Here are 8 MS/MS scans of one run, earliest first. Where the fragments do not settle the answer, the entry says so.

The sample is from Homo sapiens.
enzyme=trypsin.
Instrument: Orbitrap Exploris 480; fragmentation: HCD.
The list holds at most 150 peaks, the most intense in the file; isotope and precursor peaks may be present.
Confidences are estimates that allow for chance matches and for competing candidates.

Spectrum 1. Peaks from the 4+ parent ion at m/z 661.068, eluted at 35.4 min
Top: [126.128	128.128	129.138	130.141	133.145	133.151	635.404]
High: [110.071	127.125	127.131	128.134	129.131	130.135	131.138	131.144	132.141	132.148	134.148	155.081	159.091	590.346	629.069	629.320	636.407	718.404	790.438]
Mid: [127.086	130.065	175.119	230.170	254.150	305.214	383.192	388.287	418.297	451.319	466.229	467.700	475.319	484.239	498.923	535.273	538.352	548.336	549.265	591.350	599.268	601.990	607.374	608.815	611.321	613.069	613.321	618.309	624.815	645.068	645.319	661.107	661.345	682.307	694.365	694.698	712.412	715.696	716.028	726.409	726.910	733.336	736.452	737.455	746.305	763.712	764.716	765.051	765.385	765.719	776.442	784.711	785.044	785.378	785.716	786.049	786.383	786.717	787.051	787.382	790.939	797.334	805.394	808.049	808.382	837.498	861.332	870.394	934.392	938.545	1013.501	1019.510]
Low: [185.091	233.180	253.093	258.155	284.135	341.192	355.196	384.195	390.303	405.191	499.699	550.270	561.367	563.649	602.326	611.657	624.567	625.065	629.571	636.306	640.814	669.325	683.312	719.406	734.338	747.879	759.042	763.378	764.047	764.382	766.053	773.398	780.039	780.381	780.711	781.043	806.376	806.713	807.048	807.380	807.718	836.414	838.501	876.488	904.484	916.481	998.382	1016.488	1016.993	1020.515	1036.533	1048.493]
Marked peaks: 110.071 [Imm-H], 126.128 [tag reporter], 127.125 [tag reporter], 127.131 [tag reporter], 128.128 [tag reporter], 128.134 [tag reporter], 129.131 [tag reporter], 129.138 [tag reporter], 130.135 [tag reporter], 130.141 [tag reporter], 131.138 [tag reporter], 131.144 [tag reporter], 132.141 [tag reporter], 132.148 [tag reporter], 133.145 [tag reporter], 133.151 [tag reporter], 134.148 [tag reporter], 159.091 [Imm-W], 175.119 [y1], 305.214 [cleaved tag], 390.303 [a1], 418.297 [b1], 475.319 [b2], 590.346 [b3], 591.350 [b3 isotope], 611.321 [b10+++], 611.657 [b10+++ isotope], 645.068 [prec-CH4SO++++], 645.319 [prec-CH4SO++++ isotope], 718.404 [b4], 719.406 [b4 isotope], 726.409 [b7++], 726.910 [b7++ isotope], 746.305 [y6-CH4SO], 790.438 [b8++], 790.939 [b8++ isotope], 861.332 [y7-CH4SO], 876.488 [a5], 904.484 [b5], 916.481 [b10++], 1019.510 [b6], 1020.515 [b6 isotope]
Sequences that fit: {"(+304.21)-IGDQWDK(+304.21)QHDM(+15.99)GHMM(+31.99)R": "35%", "(+304.21)-IGDQWDK(+304.21)QHDM(+15.99)GHM(+31.99)MR": "30%", "(+304.21)-IGDQWDK(+304.21)QHDMGHM(+31.99)M(+15.99)R": "20%"}

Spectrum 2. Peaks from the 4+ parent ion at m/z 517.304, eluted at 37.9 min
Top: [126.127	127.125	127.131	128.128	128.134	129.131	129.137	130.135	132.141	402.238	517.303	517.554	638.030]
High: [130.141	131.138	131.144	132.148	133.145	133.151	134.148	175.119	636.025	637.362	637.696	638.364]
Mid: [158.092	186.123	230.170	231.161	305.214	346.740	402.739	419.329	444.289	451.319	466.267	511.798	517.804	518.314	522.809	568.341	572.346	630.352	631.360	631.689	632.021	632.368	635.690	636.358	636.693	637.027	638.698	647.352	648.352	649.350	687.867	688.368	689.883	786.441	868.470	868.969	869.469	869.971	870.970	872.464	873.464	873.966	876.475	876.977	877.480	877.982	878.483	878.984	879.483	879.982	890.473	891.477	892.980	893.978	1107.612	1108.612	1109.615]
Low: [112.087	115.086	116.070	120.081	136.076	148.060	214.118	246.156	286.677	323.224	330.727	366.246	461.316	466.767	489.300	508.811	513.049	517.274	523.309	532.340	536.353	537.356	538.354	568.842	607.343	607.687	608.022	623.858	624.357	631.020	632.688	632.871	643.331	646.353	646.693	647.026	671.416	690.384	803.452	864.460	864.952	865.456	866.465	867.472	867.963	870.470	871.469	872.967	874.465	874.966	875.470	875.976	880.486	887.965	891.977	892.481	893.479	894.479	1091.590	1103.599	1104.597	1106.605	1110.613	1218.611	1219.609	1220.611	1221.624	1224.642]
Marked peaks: 112.087 [Imm-R-NH3], 126.127 [tag reporter], 127.125 [tag reporter], 127.131 [tag reporter], 128.128 [tag reporter], 128.134 [tag reporter], 129.131 [tag reporter], 129.137 [tag reporter], 130.135 [tag reporter], 130.141 [tag reporter], 131.138 [tag reporter], 131.144 [tag reporter], 132.141 [tag reporter], 132.148 [tag reporter], 133.145 [tag reporter], 133.151 [tag reporter], 134.148 [tag reporter], 158.092 [y1-NH3], 175.119 [y1], 231.161 [b1++], 246.156 [y2], 286.677 [b2-NH3++], 305.214 [cleaved tag], 402.238 [b4++], 402.739 [b4++ isotope], 461.316 [b1], 466.267 [b5++], 466.767 [b5++ isotope], 511.798 [y6++], 513.049 [prec-NH3++++], 517.303 [prec++++], 517.554 [prec++++ isotope], 517.804 [prec++++ 2nd isotope], 522.809 [b6++], 523.309 [b6++ isotope], 568.341 [y7++], 568.842 [y7++ isotope], 572.346 [b2-NH3], 607.687 [b10+++], 608.022 [b10+++ isotope], 623.858 [y8-NH3++], 624.357 [y8-NH3++ isotope], 630.352 [b8++], 632.368 [y8++], 632.871 [y8++ isotope], 671.416 [b3-NH3], 689.883 [y9++], 690.384 [y9++ isotope], 786.441 [b4-NH3], 803.452 [y11++]
Sequences that fit: {"(+304.21)-RQVDQLTND(+14.02)K(+304.21)AR": "85%"}

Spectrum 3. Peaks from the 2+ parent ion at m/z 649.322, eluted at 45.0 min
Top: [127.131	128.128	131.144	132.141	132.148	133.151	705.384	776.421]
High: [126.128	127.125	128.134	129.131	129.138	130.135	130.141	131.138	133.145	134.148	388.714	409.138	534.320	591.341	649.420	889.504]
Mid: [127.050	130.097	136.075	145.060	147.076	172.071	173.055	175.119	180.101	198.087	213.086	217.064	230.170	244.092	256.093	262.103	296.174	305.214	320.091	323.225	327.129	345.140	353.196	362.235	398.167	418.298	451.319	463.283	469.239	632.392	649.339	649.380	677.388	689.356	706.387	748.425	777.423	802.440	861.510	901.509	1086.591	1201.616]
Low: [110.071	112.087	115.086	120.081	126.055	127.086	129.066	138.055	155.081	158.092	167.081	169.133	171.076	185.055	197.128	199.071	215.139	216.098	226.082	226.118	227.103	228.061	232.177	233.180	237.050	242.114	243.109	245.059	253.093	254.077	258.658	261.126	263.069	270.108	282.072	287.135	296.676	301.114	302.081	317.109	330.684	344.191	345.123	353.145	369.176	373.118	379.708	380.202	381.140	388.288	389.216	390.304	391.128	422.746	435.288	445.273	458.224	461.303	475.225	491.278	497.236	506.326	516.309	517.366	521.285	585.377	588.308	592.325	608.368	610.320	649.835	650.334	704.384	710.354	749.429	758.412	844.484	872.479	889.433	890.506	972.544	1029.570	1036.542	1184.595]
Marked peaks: 126.128 [tag reporter], 127.125 [tag reporter], 127.131 [tag reporter], 128.128 [tag reporter], 128.134 [tag reporter], 129.066 [y2-H2O], 129.131 [tag reporter], 129.138 [tag reporter], 130.135 [tag reporter], 130.141 [tag reporter], 131.138 [tag reporter], 131.144 [tag reporter], 132.141 [tag reporter], 132.148 [tag reporter], 133.145 [tag reporter], 133.151 [tag reporter], 134.148 [tag reporter], 145.060 [internal-DG-CO], 147.076 [y2], 172.071 [internal-GN], 173.055 [internal-DG], 243.109 [internal-AGN], 244.092 [y3-H2O], 261.126 [internal-LM(+15.99)], 262.103 [y3], 263.069 [internal-M(+15.99)D], 305.214 [cleaved tag], 320.091 [internal-M(+15.99)DG], 345.140 [y4-CH4SO], 362.235 [b1], 391.128 [y4-H2O], 409.138 [y4], 435.288 [a2], 445.273 [b2-H2O], 458.224 [y5-CH4SO], 463.283 [b2], 506.326 [a3], 516.309 [b3-H2O], 534.320 [b3], 591.341 [b4], 677.388 [a5], 705.384 [b5], 706.387 [b5 isotope], 748.425 [a6], 749.429 [a6 isotope], 758.412 [b6-H2O], 776.421 [b6], 777.423 [b6 isotope], 861.510 [a7], 872.479 [b7-NH3], 889.504 [b7], 890.506 [b7 isotope], 972.544 [b8-CH4SO], 1036.542 [b8]
Sequences that fit: {"(+304.21)-GTAGNALM(+15.99)DGA": "99%"}

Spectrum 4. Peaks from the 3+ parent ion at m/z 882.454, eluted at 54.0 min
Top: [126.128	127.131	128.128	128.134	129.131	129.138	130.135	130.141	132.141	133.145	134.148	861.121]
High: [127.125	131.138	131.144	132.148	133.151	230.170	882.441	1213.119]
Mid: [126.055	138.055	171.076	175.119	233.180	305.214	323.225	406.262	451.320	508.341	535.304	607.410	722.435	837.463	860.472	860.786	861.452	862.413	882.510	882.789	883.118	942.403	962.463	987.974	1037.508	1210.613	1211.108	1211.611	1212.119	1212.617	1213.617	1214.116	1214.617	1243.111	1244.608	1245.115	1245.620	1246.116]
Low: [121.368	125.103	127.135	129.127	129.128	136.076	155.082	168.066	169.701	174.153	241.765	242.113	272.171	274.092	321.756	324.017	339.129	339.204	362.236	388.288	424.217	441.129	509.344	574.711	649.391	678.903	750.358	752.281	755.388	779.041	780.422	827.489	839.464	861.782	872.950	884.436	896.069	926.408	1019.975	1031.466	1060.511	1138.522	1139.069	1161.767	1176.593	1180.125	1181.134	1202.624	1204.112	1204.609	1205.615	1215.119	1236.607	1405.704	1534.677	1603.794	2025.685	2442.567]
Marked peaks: 126.128 [tag reporter], 127.125 [tag reporter], 127.131 [tag reporter], 127.135 [tag reporter], 128.128 [tag reporter], 128.134 [tag reporter], 129.127 [tag reporter], 129.128 [tag reporter], 129.131 [tag reporter], 129.138 [tag reporter], 130.135 [tag reporter], 130.141 [tag reporter], 131.138 [tag reporter], 131.144 [tag reporter], 132.141 [tag reporter], 132.148 [tag reporter], 133.145 [tag reporter], 133.151 [tag reporter], 134.148 [tag reporter], 305.214 [cleaved tag], 406.262 [b1], 451.320 [y1], 508.341 [y2], 509.344 [y2 isotope], 535.304 [b2], 607.410 [y3], 678.903 [y7++], 722.435 [y4], 837.463 [y5], 860.472 [y10++], 861.121 [prec-CH4SO+++], 861.452 [prec-CH4SO+++ isotope], 861.782 [prec-CH4SO+++ 2nd isotope], 862.413 [b5-CH4SO], 926.408 [b5], 962.463 [b11++], 1019.975 [b12++], 1060.511 [b13-H2O++], 1138.522 [b7-CH4SO]
Sequences that fit: {"(+304.21)-TEM(+15.99)EDLM(+31.99)SSK(+304.21)DDVGK(+304.21)": "85%"}

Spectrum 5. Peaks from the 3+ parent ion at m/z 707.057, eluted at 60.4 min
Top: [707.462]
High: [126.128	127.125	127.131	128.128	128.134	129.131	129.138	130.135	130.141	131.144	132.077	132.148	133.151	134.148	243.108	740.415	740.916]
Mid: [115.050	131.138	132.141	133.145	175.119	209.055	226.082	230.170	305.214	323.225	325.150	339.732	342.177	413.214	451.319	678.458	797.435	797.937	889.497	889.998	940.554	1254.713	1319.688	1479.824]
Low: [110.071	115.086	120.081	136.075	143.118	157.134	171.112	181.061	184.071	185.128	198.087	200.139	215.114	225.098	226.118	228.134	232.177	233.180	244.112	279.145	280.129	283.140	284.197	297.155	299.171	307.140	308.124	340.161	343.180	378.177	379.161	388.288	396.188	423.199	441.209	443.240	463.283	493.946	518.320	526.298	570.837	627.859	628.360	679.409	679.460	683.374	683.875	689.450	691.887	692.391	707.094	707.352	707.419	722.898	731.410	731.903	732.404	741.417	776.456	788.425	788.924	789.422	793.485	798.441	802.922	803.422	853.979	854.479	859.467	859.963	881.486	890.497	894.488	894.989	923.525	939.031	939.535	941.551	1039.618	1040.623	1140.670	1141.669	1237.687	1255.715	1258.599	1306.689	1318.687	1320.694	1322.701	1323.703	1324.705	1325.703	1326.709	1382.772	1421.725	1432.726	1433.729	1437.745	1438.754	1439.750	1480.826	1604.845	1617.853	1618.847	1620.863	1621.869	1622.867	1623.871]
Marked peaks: 120.081 [Imm-F], 126.128 [tag reporter], 127.125 [tag reporter], 127.131 [tag reporter], 128.128 [tag reporter], 128.134 [tag reporter], 129.131 [tag reporter], 129.138 [tag reporter], 130.135 [tag reporter], 130.141 [tag reporter], 131.138 [tag reporter], 131.144 [tag reporter], 132.141 [tag reporter], 132.148 [tag reporter], 133.145 [tag reporter], 133.151 [tag reporter], 134.148 [tag reporter], 143.118 [internal-VA-CO], 157.134 [internal-AL-CO], 171.112 [internal-VA], 175.119 [y1], 185.128 [internal-AL], 200.139 [internal-QV-CO], 215.114 [a2], 225.098 [b2-H2O], 226.082 [b2-NH3], 226.118 [internal-PQ], 228.134 [internal-QV], 243.108 [b2], 244.112 [b2 isotope], 284.197 [internal-VAL], 299.171 [internal-QVA], 305.214 [cleaved tag], 325.150 [b3-NH3], 339.732 [y3++], 340.161 [internal-NPQ], 342.177 [b3], 343.180 [b3 isotope], 396.188 [b4-NH3], 413.214 [b4], 441.209 [internal-PQNT], 526.298 [b5], 570.837 [y7++], 627.859 [y8++], 628.360 [y8++ isotope], 678.458 [y3], 679.460 [y3 isotope], 683.374 [y9-NH3++], 683.875 [y9-NH3++ isotope], 691.887 [y9++], 692.391 [y9++ isotope], 731.410 [y10-H2O++], 731.903 [y10-NH3++], 732.404 [y10-NH3++ isotope], 740.415 [y10++], 740.916 [y10++ isotope], 741.417 [y10++ 2nd isotope], 776.456 [y4-NH3], 788.425 [y11-H2O++], 788.924 [y11-NH3++], 789.422 [y11-NH3++ isotope], 793.485 [y4], 797.435 [y11++], 797.937 [y11++ isotope], 798.441 [y11++ 2nd isotope], 853.979 [y12++], 854.479 [y12++ isotope], 889.497 [y13++], 889.998 [y13++ isotope], 890.497 [y13++ 2nd isotope], 923.525 [y5-NH3], 939.031 [y14++], 939.535 [y14++ isotope], 940.554 [y5], 941.551 [y5 isotope], 1039.618 [y6], 1040.623 [y6 isotope], 1140.670 [y7], 1141.669 [y7 isotope], 1237.687 [y8-NH3], 1254.713 [y8], 1255.715 [y8 isotope], 1382.772 [y9], 1479.824 [y10], 1480.826 [y10 isotope]
Sequences that fit: {"NQVALNPQNTVFDAK(+304.21)R": "99%"}

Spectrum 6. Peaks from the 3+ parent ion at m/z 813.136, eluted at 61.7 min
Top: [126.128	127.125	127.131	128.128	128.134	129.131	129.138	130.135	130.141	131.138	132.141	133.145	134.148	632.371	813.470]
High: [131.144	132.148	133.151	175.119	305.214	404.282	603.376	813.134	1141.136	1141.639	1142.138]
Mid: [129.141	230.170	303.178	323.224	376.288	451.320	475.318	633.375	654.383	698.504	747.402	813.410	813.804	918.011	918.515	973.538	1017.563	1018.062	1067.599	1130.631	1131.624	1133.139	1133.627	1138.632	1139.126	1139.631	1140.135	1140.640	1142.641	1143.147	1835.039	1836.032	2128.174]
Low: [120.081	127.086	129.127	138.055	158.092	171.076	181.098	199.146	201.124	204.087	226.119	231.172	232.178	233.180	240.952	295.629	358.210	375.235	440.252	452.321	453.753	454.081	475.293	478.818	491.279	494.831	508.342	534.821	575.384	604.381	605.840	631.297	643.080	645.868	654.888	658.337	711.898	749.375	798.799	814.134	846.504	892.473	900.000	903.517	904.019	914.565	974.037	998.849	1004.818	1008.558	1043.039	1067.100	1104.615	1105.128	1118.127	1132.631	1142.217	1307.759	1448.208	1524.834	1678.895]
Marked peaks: no assignments
Sequences that fit: no confident match

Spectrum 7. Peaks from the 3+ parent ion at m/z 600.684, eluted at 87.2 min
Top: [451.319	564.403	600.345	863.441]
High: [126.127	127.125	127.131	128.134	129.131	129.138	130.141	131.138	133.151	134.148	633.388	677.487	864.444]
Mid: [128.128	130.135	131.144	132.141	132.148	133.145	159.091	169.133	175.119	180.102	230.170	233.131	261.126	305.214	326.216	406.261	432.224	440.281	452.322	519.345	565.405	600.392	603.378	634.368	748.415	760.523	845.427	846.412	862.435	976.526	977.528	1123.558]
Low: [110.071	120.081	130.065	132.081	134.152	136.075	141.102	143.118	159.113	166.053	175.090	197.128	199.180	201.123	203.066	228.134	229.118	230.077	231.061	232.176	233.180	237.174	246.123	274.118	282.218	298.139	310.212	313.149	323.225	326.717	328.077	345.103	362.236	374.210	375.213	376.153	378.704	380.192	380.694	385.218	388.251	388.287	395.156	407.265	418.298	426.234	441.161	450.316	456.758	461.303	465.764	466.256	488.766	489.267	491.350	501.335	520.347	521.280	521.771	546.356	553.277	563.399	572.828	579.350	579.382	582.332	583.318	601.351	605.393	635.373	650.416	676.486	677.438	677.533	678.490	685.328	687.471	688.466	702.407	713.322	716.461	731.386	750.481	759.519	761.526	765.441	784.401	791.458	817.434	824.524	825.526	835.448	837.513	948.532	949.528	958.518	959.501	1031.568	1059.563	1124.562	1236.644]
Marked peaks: 126.127 [tag reporter], 127.125 [tag reporter], 127.131 [tag reporter], 128.128 [tag reporter], 128.134 [tag reporter], 129.131 [tag reporter], 129.138 [tag reporter], 130.135 [tag reporter], 130.141 [tag reporter], 131.138 [tag reporter], 131.144 [tag reporter], 132.141 [tag reporter], 132.148 [tag reporter], 133.145 [tag reporter], 133.151 [tag reporter], 134.148 [tag reporter], 134.152 [tag reporter], 201.123 [internal-DI-CO], 203.066 [internal-N(+0.98)D-CO], 228.134 [internal-LN], 229.118 [internal-DI], 230.077 [internal-NN(+0.98)], 231.061 [internal-N(+0.98)D], 233.131 [internal-IM(+15.99)-CO], 261.126 [internal-IM(+15.99)], 305.214 [cleaved tag], 345.103 [internal-NN(+0.98)D], 374.210 [internal-IM(+15.99)L], 375.213 [internal-IM(+15.99)L isotope], 376.153 [internal-DIM(+15.99)], 406.261 [b1], 407.265 [b1 isotope], 451.319 [y1], 452.322 [y1 isotope], 491.350 [a2], 501.335 [b2-H2O], 519.345 [b2], 520.347 [b2 isotope], 564.403 [y2], 565.405 [y2 isotope], 579.350 [prec-CH4SO+++], 605.393 [a3], 633.388 [b3], 677.487 [y3], 678.490 [y3 isotope], 731.386 [b4-NH3], 748.415 [b4], 760.523 [y4-CH4SO], 761.526 [y4-CH4SO isotope], 824.524 [y4], 825.526 [y4 isotope], 835.448 [a5], 845.427 [b5-H2O], 846.412 [b5-NH3], 863.441 [b5], 864.444 [b5 isotope], 948.532 [a6], 949.528 [a6 isotope], 958.518 [b6-H2O], 959.501 [b6-NH3], 976.526 [b6], 977.528 [b6 isotope], 1059.563 [b7-CH4SO], 1123.558 [b7], 1124.562 [b7 isotope], 1236.644 [b8]
Sequences that fit: {"(+304.21)-TLNN(+0.98)DIM(+15.99)LIK(+304.21)": "80%", "(+304.21)-TLN(+0.98)NDIM(+15.99)LIK(+304.21)": "20%"}

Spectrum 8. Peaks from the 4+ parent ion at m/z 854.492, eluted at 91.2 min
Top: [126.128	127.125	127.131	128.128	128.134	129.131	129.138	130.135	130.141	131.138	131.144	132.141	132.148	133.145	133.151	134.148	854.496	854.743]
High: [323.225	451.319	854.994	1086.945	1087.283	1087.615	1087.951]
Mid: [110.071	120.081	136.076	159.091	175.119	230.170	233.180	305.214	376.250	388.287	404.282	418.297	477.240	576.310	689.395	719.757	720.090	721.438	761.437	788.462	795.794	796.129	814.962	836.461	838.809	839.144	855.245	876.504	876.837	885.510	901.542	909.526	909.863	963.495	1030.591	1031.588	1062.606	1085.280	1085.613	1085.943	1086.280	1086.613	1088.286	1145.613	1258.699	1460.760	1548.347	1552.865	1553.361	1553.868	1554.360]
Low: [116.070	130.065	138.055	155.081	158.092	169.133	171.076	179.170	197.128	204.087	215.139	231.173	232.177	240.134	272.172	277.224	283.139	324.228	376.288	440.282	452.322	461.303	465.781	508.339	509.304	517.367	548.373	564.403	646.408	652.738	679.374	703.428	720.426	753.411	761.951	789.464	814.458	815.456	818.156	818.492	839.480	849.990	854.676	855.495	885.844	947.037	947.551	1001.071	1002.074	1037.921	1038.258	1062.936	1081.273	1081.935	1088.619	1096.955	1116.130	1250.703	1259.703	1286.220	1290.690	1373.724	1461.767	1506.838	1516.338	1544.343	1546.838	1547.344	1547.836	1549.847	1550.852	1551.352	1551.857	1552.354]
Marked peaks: no assignments
Sequences that fit: not identified